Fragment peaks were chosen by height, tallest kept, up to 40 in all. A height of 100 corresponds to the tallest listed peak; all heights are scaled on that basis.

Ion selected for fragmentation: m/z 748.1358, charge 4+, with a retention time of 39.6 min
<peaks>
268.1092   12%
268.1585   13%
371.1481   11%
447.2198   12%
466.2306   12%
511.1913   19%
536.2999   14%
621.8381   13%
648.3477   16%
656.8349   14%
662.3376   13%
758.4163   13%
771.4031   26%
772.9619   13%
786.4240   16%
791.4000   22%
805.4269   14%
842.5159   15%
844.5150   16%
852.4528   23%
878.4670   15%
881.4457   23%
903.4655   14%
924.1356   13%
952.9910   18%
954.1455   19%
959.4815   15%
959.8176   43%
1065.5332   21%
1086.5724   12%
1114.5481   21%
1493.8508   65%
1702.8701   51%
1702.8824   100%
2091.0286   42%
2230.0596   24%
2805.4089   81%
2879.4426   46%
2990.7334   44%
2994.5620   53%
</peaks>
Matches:
  IAYTSLLHADTTPIGLGAEHHATEAMIR 0.90
Formula: C131H209N37O41S; Calculated monoisotopic mass: 2988.5127 Da; Error: +0.5 ppm; Intensity explained: 33%; Cleavages seen: 9 of 27; Source protein: Triphenylmethane reductase (TMR)-like protein (CCNA_03480, A0A0H3CDD8); Protein positions: 98-125; Species: Caulobacter vibrioides; Order not shown by the fragments: T4-L7, A9-D10, P13-E19, A22-R28
Annotation: 791.4000 is y_7, 1065.5332 is y_9, 1702.8701 is y_16, 952.9910 is y_18^2+, 2091.0286 is y_20, 1114.5481 is y_21^2+, 881.4457 is y_25^3+, 2805.4089 is y_26, 959.4815 is y_27^3+, 959.8176 is y_27^3+ 13C

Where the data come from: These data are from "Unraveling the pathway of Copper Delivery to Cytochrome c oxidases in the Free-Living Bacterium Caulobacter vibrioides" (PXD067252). Sample organism: Caulobacter vibrioides NA1000. Peptides were generated by digestion with trypsin. Instrument used: timsTOF Pro.